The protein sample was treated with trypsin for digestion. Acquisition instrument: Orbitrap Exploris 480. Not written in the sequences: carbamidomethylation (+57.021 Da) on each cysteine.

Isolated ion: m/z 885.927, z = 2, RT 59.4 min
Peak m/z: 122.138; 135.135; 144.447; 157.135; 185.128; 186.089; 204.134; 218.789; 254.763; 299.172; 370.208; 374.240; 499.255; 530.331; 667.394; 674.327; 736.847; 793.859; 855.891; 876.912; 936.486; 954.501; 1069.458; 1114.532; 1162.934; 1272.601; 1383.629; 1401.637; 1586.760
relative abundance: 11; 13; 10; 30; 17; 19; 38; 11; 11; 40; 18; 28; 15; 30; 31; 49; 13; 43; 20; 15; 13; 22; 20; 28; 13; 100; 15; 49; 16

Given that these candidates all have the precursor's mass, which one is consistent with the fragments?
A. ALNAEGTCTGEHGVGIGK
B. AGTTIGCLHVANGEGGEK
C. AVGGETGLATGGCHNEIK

Choice A (ALNAEGTCTGEHGVGIGK). Matched b and y ions per candidate: 14 for A, 0 for B and 0 for C.

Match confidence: almost certain
Annotation: 157.135 -> a2; 185.128 -> b2; 186.089 -> internal NA; 204.134 -> y2; 299.172 -> b3; 370.208 -> b4; 374.240 -> y4; 499.255 -> b5; 530.331 -> y6; 667.394 -> y7; 736.847 -> y15^2; 793.859 -> y16^2; 936.486 -> y10-18; 954.501 -> y10; 1114.532 -> y11; 1272.601 -> y13; 1383.629 -> y14-18; 1401.637 -> y14